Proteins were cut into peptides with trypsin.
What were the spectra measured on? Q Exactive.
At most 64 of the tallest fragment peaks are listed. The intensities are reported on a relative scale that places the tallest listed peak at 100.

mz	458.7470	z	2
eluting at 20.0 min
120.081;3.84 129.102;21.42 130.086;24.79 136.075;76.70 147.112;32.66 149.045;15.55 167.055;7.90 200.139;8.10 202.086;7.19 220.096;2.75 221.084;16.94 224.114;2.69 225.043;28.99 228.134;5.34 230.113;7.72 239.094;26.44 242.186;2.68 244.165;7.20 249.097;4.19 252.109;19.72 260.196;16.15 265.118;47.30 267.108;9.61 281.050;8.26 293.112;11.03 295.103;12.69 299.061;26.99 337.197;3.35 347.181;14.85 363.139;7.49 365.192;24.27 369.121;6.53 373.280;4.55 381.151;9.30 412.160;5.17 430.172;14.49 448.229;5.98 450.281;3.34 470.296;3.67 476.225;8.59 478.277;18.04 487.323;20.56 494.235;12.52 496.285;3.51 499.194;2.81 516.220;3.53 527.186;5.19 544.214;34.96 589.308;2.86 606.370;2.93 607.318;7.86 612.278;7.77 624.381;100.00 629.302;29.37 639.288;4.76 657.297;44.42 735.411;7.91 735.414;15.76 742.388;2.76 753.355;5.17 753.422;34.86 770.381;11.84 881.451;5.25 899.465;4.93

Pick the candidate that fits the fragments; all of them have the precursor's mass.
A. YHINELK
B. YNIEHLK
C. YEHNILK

C, sequence YEHNILK.

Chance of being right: 0.99
Explained peaks: y(1)-H2O (129.102) | y(1)-NH3 (130.086) | imm. Y (136.075) | y(1) (147.112) | internal NI-CO (200.139) | internal HN-CO (224.114) | internal NI (228.134) | y(2)-H2O (242.186) | y(4)^2 (244.165) | internal EH-H2O (249.097) | internal HN (252.109) | y(2) (260.196) | a(2) (265.118) | internal EH (267.108) | b(2) (293.112) | internal EHN-H2O (363.139) | internal HNI (365.192) | y(3) (373.280) | internal EHN (381.151) | b(3)-H2O (412.160) | b(3) (430.172) | y(4)-NH3 (470.296) | internal HNIL (478.277) | y(4) (487.323) | internal EHNI (494.235) | a(4) (516.220) | b(4)-NH3 (527.186) | b(4) (544.214) | y(5) (624.381) | a(5) (629.302) | b(5)-H2O (639.288) | b(5) (657.297) | y(6)-H2O (735.414) | a(6) (742.388) | b(6)-NH3 (753.355) | y(6) (753.422) | b(6) (770.381)